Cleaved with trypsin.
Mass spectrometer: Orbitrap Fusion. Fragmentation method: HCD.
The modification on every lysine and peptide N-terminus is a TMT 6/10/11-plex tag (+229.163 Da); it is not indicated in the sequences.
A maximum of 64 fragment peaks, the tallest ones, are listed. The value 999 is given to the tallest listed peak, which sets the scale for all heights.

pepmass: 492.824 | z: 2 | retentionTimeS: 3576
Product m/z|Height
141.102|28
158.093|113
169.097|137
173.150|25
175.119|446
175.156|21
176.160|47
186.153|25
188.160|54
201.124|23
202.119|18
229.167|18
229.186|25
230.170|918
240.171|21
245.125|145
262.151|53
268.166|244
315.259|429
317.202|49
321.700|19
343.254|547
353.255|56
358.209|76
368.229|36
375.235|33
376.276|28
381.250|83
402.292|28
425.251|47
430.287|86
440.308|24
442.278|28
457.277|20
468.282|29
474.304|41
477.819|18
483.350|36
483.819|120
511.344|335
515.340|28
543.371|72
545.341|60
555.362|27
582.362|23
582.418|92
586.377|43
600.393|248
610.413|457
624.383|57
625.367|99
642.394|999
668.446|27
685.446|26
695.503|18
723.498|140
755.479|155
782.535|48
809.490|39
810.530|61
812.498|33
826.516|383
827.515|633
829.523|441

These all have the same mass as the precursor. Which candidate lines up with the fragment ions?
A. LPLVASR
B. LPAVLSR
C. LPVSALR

LPAVLSR (B).

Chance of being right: 99%
Peak identities: y1 at 175.119, y2 at 262.151, y3 at 375.235, y4 at 474.304, y5 at 545.341, y6 at 642.394, y6^2+ at 321.700, b1 at 343.254, b2 at 440.308, b3 at 511.344, b4 at 610.413, b5 at 723.498, b6 at 810.530, y1-NH3 at 158.093, y2-NH3 at 245.125, y3-NH3 at 358.209, y4-NH3 at 457.277, y6-H2O at 624.383, y6-NH3 at 625.367, a1 at 315.259, a3 at 483.350, a4 at 582.418, a5 at 695.503, a6 at 782.535, precursor-H2O^2+ at 483.819, int PA-CO at 141.102, int PA at 169.097, int LS at 201.124, int PAV at 268.166, int PAVL at 381.250, int PAVLS at 468.282, whole tag at 230.170